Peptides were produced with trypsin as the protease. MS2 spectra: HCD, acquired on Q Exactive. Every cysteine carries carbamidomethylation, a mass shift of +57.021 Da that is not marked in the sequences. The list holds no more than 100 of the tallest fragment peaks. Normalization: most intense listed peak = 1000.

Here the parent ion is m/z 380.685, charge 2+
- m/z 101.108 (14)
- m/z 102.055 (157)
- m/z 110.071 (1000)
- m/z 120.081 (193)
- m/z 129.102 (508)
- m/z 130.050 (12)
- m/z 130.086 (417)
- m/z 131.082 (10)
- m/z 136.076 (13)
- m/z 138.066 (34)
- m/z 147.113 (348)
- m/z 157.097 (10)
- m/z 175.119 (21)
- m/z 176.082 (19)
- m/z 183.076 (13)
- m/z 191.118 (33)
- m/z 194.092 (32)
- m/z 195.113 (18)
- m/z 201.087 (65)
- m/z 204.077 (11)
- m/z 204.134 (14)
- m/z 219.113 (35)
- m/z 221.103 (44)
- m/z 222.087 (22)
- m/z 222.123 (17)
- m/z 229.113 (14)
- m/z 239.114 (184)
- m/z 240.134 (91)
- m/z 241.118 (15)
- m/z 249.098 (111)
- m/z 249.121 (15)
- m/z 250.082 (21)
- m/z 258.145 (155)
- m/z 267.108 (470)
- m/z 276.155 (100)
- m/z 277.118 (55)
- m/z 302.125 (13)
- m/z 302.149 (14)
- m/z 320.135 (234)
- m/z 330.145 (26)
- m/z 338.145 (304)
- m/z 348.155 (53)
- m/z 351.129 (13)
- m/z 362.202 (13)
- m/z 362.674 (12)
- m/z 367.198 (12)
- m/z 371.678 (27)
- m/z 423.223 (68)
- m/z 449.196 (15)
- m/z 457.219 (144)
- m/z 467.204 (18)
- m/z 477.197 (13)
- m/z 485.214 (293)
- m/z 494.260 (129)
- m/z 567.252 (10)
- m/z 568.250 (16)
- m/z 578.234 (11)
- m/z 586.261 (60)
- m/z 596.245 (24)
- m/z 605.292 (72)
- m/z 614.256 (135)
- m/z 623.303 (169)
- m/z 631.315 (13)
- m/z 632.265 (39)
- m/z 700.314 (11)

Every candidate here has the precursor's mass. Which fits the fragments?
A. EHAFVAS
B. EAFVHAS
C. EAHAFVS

A = EHAFVAS. Matched ions (b and y): 7 for A, 3 for B and 4 for C.

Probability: 85%
Explained peaks: 102.055 a1, 110.071 immonium H, 120.081 immonium F, 191.118 AF-CO internal, 219.113 AF internal, 239.114 a2, 249.098 b2-H2O, 258.145 y3-H2O, 267.108 b2, 276.155 y3, 320.135 b3-H2O, 338.145 b3, 371.678 precursor-H2O(2+), 423.223 y4, 457.219 a4, 467.204 b4-H2O, 485.214 b4, 494.260 y5, 631.315 y6